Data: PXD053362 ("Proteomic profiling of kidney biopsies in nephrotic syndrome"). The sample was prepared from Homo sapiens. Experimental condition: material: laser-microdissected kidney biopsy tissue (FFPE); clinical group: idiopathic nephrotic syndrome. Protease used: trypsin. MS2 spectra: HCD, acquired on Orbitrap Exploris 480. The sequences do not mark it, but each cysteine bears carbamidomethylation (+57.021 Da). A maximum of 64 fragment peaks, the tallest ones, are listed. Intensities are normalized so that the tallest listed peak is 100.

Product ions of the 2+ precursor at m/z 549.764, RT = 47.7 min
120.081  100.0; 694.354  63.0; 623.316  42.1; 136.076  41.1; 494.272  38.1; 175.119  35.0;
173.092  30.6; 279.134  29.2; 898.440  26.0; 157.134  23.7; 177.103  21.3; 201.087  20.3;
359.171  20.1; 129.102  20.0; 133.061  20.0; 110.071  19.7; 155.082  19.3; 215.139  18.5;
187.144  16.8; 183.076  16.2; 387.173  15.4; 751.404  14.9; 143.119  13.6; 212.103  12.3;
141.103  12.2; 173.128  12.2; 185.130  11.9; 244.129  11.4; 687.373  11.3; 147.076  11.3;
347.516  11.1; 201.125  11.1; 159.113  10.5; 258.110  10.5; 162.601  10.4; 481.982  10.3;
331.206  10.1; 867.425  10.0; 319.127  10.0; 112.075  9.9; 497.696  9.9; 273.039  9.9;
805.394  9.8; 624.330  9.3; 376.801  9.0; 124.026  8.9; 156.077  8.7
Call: EAGFAEYVGR
Est. probability: 99%
Chemical formula: C49H71N13O16 | Intensity explained: 47% | Cleavages seen: 7 of 9 | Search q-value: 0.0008 | Organism: Homo sapiens | Peptide ends: one end was not made by the enzyme | Residues whose order the peaks leave open: E1-A2, V8-G9
Labelled peaks:
175.119  y1
331.206  y3
494.272  y4
623.316  y5
694.354  y6
898.440  y8
201.087  b2
258.110  b3
183.076  b2-H2O
173.092  a2
120.081  imm(F)
136.076  imm(Y)